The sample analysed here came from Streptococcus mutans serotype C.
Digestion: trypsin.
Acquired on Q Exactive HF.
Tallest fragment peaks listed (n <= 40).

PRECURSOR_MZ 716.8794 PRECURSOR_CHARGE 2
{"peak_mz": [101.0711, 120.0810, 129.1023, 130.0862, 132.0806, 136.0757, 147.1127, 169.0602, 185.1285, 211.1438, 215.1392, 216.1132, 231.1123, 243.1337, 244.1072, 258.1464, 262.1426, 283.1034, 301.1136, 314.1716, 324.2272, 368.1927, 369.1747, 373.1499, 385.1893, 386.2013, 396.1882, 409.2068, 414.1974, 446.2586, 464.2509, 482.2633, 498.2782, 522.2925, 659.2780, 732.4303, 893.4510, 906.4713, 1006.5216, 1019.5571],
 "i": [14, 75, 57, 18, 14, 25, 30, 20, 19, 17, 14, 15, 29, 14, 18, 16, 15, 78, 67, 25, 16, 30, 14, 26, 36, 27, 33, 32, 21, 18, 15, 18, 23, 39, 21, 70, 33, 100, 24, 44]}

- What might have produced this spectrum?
  EGNLIC[Propionamide]PILFDK
Chance of being right: 0.90
Other possibilities: none close

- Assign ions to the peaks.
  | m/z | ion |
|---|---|
| 147.1127 | y1 |
| 262.1426 | y2 |
| 409.2068 | y3 |
| 522.2925 | y4 |
| 732.4303 | y6 |
| 906.4713 | y7 |
| 1019.5571 | y8 |
| 301.1136 | b3 |
| 414.1974 | b4 |
| 129.1023 | y1-H2O |
| 130.0862 | y1-NH3 |
| 169.0602 | b2-H2O |
| 283.1034 | b3-H2O |
| 396.1882 | b4-H2O |
| 893.4510 | b8-H2O |
| 386.2013 | a4 |
| 211.1438 | internal-PI |
| 324.2272 | internal-PIL |
| 385.1893 | internal-IC[Propionamide]P |
| 120.0810 | imm. F |

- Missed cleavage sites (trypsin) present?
  No site was missed.